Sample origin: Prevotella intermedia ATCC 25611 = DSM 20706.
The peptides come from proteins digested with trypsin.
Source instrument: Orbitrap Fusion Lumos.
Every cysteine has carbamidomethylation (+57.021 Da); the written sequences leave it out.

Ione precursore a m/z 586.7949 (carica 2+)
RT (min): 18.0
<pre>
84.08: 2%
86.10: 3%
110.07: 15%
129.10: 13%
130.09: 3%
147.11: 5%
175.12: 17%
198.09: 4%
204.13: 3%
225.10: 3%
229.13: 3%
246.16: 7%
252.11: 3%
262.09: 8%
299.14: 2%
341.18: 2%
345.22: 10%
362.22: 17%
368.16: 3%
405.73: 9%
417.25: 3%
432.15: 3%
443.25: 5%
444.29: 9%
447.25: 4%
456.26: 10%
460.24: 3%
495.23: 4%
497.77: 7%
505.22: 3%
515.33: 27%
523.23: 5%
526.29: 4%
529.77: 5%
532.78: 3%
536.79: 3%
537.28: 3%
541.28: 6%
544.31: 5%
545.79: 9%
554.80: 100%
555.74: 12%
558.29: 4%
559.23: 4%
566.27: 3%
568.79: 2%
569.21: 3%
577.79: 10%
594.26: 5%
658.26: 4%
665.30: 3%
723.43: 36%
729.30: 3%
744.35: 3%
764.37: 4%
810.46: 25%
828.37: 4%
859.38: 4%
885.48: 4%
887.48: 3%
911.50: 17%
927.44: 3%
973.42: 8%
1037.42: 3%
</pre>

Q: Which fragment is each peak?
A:
* 175.12 = y1 +R
* 246.16 = y2 +A
* 345.22 = y3 +V
* 444.29 = y4 +V
* 515.33 = y5 +A
* 723.43 = y7 +HA
* 362.22 = y7++
* 810.46 = y8 +S
* 405.73 = y8++
* 911.50 = y9 +T
* 456.26 = y9++
* 529.77 = y10++ +M(ox)
* 558.29 = y11++ +G
* 262.09 = b3 +GGM(ox)
* 658.26 = b7
* 729.30 = b8 +A
* 828.37 = b9 +V
* 927.44 = b10 +V
* 229.13 = y2-NH3
* 447.25 = y9-H2O++
* 497.77 = y10-CH4SO++
* 526.29 = y11-CH4SO++
* 198.09 = b3-CH4SO
* 299.14 = b4-CH4SO
* 432.15 = b5-H2O
* 523.23 = b6-CH4SO
* 569.21 = b6-H2O
* 594.26 = b7-CH4SO
* 665.30 = b8-CH4SO
* 764.37 = b9-CH4SO
* 554.80 = prec-CH4SO++
* 577.79 = prec-H2O++
* 225.10 = int. SH
* 110.07 = H immonium

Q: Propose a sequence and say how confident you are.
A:
  GGM(ox)TSHAAVVAR (99%)

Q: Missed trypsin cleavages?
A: It has none.